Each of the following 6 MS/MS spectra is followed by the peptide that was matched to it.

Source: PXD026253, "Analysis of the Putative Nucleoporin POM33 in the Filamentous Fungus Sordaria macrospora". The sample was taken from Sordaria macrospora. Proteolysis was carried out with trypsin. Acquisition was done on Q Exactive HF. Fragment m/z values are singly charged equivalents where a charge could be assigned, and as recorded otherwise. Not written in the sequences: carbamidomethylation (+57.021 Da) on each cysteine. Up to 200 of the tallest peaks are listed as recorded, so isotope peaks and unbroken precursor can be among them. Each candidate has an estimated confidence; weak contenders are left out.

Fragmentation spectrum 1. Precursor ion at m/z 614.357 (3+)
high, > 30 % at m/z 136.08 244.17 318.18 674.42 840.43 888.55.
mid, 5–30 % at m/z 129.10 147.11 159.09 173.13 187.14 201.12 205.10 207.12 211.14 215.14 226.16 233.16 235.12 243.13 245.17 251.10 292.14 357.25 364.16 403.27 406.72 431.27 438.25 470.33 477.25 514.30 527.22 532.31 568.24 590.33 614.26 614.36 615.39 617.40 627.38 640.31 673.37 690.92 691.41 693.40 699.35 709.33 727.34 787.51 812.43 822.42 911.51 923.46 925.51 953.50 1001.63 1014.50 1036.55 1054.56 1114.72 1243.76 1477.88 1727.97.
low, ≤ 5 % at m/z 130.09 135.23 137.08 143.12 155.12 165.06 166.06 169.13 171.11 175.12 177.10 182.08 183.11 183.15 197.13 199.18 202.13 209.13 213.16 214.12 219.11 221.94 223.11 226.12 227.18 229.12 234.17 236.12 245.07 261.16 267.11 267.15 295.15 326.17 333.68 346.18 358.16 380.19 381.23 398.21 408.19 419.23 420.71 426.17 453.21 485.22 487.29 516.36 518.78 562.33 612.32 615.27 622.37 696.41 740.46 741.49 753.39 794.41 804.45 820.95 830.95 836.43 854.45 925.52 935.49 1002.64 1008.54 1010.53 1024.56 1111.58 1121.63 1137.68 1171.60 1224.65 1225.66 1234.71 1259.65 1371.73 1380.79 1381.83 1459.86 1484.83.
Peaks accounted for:
147.11,y1
244.17,y2
357.25,y3
470.33,y4
617.40,y5
674.42,y6
787.51,y7
888.55,y8
1001.63,y9
1114.72,y10
1243.76,y11
690.92,y12 2+
1477.88,y13
1727.97,y15
201.12,b2
727.34,b6
840.43,b7
420.71,b7 2+
953.50,b8
1054.56,b9
1371.73,b12
1484.83,b13
129.10,y1-H2O
130.09,y1-NH3
226.16,y2-H2O
1459.86,y13-H2O
183.11,b2-H2O
346.18,b3-H2O
709.33,b6-H2O
822.42,b7-H2O
935.49,b8-H2O
1036.55,b9-H2O
518.78,b9-H2O 2+
173.13,a2
699.35,a6
812.43,a7
925.51,a8
614.36,precursor 3+
143.12,internal-LG-CO
171.11,internal-LG
177.10,internal-GF-CO
183.15,internal-LP-CO
187.14,internal-IT-CO
197.13,internal-IT-H2O
199.18,internal-LI-CO
205.10,internal-GF
207.12,internal-PH-CO
211.14,internal-LP
215.14,internal-IT
223.11,internal-SY-CO
227.18,internal-LI
233.16,internal-FI-CO
235.12,internal-PH
243.13,internal-EL
251.10,internal-SY
261.16,internal-FI
267.11,internal-HE
318.18,internal-LGF
364.16,internal-PHE
380.19,internal-HEL
419.23,internal-TLGF
431.27,internal-LGFI
477.25,internal-PHEL
485.22,internal-SYPH
527.22,internal-YPHE
590.33,internal-PHELI
136.08,immonium Y
137.08,immonium Y M+1
202.13,b2 M+1
234.17,internal-FI-CO M+1
236.12,internal-PH M+1
245.17,y2 M+1
Putative IDs:
1. LSYPHELITLGFILPK, 0.99
PTMs: none | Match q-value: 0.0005 | Protein match: Mannan polymerase complexes MNN9 subunit (SMACR_05727, A0A8S8ZG21) | Residues: 116-131 | Taxon: Sordaria macrospora | Order not fixed by the main ion series: none

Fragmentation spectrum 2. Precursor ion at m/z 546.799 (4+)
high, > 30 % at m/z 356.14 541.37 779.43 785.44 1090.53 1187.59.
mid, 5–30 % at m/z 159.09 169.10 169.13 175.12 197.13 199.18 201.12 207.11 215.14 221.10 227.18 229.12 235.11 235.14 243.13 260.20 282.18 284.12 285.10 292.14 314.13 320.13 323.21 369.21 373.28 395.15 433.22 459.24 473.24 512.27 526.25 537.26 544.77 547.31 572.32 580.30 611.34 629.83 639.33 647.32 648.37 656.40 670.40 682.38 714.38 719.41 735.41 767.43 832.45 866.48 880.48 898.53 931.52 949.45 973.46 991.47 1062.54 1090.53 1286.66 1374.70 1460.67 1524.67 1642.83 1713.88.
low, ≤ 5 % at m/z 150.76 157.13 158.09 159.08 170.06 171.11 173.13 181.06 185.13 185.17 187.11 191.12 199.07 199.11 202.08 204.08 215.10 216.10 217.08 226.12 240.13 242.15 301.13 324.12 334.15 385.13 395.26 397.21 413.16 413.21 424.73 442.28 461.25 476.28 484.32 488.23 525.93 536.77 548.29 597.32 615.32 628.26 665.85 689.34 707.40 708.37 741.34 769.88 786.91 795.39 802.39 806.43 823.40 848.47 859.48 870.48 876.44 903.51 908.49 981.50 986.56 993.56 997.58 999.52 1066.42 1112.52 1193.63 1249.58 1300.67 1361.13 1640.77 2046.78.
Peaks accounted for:
260.20,y2
373.28,y3
541.37,y5
656.40,y6
785.44,y7
898.53,y8
997.58,y9
285.10,b2
356.14,b3
876.44,b8
991.47,b9
1090.53,b10
1187.59,b11
1286.66,b12
767.43,y7-H2O
221.10,b2-CH4SO
292.14,b3-CH4SO
973.46,b9-H2O
536.77,b10-H2O 2+
537.26,b10-NH3 2+
1062.54,a10
282.18,internal-PAI
284.12,internal-DPA
314.13,internal-PTD
323.21,internal-PPK
395.26,internal-PAIL
397.21,internal-DPAI
Putative IDs:
1. M(ox)HAPPKPTDVPVIEDPAILK, 0.99
PTMs: oxidation on M1 | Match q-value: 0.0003 | Protein match: Flavodoxin-like domain-containing protein (SMACR_00501, A0A8S8ZX84) | Residues: 51-70 | Taxon: Sordaria macrospora | Order not fixed by the main ion series: M1-H2, P4-T8, P16-A17, L19-K20

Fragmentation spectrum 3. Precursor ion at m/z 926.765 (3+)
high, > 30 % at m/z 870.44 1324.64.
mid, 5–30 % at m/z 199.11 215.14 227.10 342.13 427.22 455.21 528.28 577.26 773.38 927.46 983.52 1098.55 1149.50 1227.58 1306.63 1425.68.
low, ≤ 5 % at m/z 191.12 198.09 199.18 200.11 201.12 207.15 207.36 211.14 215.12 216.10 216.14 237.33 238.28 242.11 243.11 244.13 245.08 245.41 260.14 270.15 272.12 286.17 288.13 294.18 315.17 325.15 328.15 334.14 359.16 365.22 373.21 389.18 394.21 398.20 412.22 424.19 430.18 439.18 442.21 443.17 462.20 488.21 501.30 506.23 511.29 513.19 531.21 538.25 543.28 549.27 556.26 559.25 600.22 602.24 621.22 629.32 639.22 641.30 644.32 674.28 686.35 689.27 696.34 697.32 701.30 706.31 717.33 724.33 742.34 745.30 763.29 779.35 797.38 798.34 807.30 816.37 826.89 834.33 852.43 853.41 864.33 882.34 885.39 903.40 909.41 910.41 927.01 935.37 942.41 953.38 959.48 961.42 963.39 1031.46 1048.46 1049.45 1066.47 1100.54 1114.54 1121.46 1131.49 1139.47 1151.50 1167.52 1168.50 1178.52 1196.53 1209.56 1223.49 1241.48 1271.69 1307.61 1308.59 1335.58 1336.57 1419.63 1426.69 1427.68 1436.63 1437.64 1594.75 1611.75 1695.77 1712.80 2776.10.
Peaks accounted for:
294.18,y2
365.22,y3
528.28,y4
629.32,y5
315.17,y5 2+
686.35,y6
773.38,y7
870.44,y8
983.52,y9
1098.55,y10
1227.58,y11
1324.64,y12
1425.68,y13
1611.75,y14
1712.80,y15
215.14,b2
286.17,b3
373.21,b4
644.32,b7
816.37,b9
903.40,b10
1066.47,b11
1167.52,b12
852.43,y8-H2O
853.41,y8-NH3
1209.56,y11-H2O
1306.63,y12-H2O
1307.61,y12-NH3
1594.75,y14-NH3
797.38,y14-H2O 2+
1695.77,y15-NH3
412.22,b5-H2O
511.29,b6-H2O
885.39,b10-H2O
1048.46,b11-H2O
1149.50,b12-H2O
1335.58,b13-H2O
1436.63,b14-H2O
198.09,internal-ASG-H2O
199.11,internal-TP
211.14,internal-LP
216.10,internal-ASG
227.10,internal-PE
242.11,internal-PSG
244.13,internal-SGV
245.08,internal-ED
260.14,internal-TW-CO
272.12,internal-GVD
288.13,internal-TW
328.15,internal-TPE
342.13,internal-PED
359.16,internal-SGVD
389.18,internal-TWT
443.17,internal-TPED
455.21,internal-PEDL
506.23,internal-PSGTY
577.26,internal-PSGTYA
200.11,internal-TP M+1
216.14,b2 M+1
1426.69,y13 M+1
1437.64,b14-H2O M+1
Putative IDs:
1. TIASGVDGDSYTWTPEDLPSGTYAFK, 0.99
PTMs: none | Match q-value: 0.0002 | Protein match: Extracellular matrix protein (SMACR_00234, A0A8S9A129) | Residues: 63-88 | Taxon: Sordaria macrospora | Order not fixed by the main ion series: T1-I2, G5-D7, G8-D9, F25-K26

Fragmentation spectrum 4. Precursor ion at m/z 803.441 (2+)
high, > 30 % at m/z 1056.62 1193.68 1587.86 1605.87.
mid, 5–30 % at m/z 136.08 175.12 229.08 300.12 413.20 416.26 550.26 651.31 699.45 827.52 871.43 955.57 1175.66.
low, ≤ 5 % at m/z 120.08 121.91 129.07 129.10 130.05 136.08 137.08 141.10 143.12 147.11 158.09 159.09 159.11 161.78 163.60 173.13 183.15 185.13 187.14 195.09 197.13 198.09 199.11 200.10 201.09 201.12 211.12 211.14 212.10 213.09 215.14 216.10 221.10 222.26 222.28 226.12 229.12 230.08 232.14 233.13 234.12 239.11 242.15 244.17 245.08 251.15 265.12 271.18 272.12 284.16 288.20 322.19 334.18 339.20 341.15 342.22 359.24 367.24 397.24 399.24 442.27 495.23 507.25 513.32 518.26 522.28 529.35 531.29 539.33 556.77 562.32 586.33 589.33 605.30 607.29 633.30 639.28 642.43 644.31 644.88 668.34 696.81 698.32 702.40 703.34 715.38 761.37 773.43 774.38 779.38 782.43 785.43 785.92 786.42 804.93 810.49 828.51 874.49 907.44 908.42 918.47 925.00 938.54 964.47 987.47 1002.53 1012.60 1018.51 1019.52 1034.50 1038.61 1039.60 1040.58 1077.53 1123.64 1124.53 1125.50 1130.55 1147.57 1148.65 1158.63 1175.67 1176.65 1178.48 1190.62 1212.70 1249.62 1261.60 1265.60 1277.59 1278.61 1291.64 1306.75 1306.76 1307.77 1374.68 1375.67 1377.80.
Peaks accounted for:
175.12,y1
416.26,y4
529.35,y5
827.52,y8
1056.62,y10
550.26,b5
779.38,b7
1077.53,b10
1190.62,b11
158.09,y1-NH3
399.24,y4-NH3
810.49,y8-NH3
1038.61,y10-H2O
1039.60,y10-NH3
761.37,b7-H2O
136.08,immonium Y
137.08,immonium Y M+1
Putative IDs:
1. SYNKGQTAARLAVAR, 0.85
PTMs: none | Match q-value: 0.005 | Protein match: Ankyrin repeat protein (SMACR_09124, A0A8S8ZE67) | Residues: 399-413 | Taxon: Sordaria macrospora | Order not fixed by the main ion series: S1-G5, Q6-T7, A8-R10, A12-A14

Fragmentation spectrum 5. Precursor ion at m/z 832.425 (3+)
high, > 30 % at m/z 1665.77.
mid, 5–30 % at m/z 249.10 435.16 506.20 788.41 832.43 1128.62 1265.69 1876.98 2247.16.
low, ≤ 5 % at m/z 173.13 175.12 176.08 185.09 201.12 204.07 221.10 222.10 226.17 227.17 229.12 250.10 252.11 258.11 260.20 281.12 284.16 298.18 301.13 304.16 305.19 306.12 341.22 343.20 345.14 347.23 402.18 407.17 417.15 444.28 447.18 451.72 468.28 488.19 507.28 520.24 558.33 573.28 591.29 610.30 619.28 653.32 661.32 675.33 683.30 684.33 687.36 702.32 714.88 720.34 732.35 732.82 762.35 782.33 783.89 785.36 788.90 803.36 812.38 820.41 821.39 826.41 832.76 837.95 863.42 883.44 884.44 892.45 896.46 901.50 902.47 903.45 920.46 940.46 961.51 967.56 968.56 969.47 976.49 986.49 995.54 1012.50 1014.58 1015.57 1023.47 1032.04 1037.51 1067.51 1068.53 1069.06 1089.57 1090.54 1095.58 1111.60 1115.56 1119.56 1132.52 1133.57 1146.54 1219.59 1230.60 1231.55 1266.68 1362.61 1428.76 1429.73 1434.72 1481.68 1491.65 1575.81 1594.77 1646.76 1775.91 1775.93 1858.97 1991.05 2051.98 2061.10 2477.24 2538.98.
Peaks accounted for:
260.20,y2
347.23,y3
444.28,y4
558.33,y5
687.36,y6
788.41,y7
901.50,y8
1014.58,y9
1128.62,y10
1265.69,y11
1428.76,y12
714.88,y12 2+
1575.81,y13
837.95,y14 2+
1775.93,y15
1876.98,y16
995.54,y17 2+
2061.10,y18
1095.58,y19 2+
2247.16,y20
249.10,b2
306.12,b3
435.16,b4
506.20,b5
619.28,b6
821.39,b8
920.46,b9
684.33,b12 2+
1481.68,b13
1594.77,b14
969.47,b17 2+
2051.98,b18
1111.60,y10-NH3
1858.97,y16-H2O
417.15,b4-H2O
488.19,b5-H2O
702.32,b7-H2O
803.36,b8-H2O
402.18,b8-H2O 2+
451.72,b9-H2O 2+
221.10,a2
407.17,a4
591.29,a6
892.45,a9
173.13,internal-TV-CO
185.09,internal-PS
201.12,internal-TV
227.17,internal-LI
252.11,internal-HN
258.11,internal-GEA
298.18,internal-PSL
301.13,internal-YH
345.14,internal-TEN
222.10,a2 M+1
Putative IDs:
1. (pyro)-QHGEAITTVFYHNLITENPSLK, 0.99
PTMs: cyclisation to pyroglutamate on the N-terminus | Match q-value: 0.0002 | Protein match: nitric oxide dioxygenase (SMACR_05696, A0A8S8ZP45) | Residues: 20-41 | Taxon: Sordaria macrospora | Order not fixed by the main ion series: Q1-H2, L21-K22

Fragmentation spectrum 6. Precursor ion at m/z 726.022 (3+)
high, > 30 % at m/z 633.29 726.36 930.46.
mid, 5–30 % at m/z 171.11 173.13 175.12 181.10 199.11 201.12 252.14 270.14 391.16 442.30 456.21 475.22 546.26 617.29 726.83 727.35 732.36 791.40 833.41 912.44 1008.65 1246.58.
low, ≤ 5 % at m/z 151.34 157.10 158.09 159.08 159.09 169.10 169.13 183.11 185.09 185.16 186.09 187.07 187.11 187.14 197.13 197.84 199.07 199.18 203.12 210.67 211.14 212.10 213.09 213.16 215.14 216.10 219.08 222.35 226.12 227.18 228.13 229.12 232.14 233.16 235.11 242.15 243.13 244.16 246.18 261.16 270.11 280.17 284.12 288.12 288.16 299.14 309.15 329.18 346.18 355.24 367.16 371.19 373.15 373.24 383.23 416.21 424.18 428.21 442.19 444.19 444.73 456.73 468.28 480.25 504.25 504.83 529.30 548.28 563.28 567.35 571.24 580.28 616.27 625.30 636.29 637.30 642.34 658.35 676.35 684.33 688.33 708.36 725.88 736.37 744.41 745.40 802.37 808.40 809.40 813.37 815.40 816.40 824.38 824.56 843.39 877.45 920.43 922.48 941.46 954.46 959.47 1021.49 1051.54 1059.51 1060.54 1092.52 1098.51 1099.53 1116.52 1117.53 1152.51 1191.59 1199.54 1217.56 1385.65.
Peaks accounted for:
175.12,y1
232.14,y2
346.18,y3
475.22,y4
546.26,y5
633.29,y6
732.36,y7
833.41,y8
930.46,y9
1059.51,y10
1116.52,y11
1217.56,y12
1385.65,y14
824.38,y16 2+
688.33,y20 3+
201.12,b2
288.16,b3
529.30,b5
676.35,b6
791.40,b7
959.47,b9
1060.54,b10
1117.53,b11
1246.58,b12
158.09,y1-NH3
616.27,y6-NH3
815.40,y8-H2O
912.44,y9-H2O
456.73,y9-H2O 2+
1098.51,y11-H2O
1199.54,y12-H2O
636.29,y13-NH3 2+
684.33,y14-H2O 2+
183.11,b2-H2O
270.14,b3-H2O
383.23,b4-H2O
658.35,b6-H2O
941.46,b9-H2O
1099.53,b11-H2O
173.13,a2
159.08,internal-TG
169.10,internal-PA
171.11,internal-PT-CO
181.10,internal-PT-H2O
185.09,internal-DP-CO
187.07,internal-GE
187.11,internal-VS
199.11,internal-PT
213.09,internal-DP
242.15,internal-IQ
270.11,internal-TGE-H2O
284.12,internal-DPA
288.12,internal-TGE
329.18,internal-SIQ
391.16,internal-QFD
456.21,internal-PATGE
504.25,internal-IQFD
Putative IDs:
1. LSSIQFDPATGEPTVSAENGR, 0.99
PTMs: none | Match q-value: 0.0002 | Protein match: Pyrroloquinoline quinone-dependent pyranose dehydrogenase beta-propeller domain-containing protein (SMACR_09305, A0A8S8ZWW0) | Residues: 368-388 | Taxon: Sordaria macrospora | Order not fixed by the main ion series: I4-Q5, P8-A9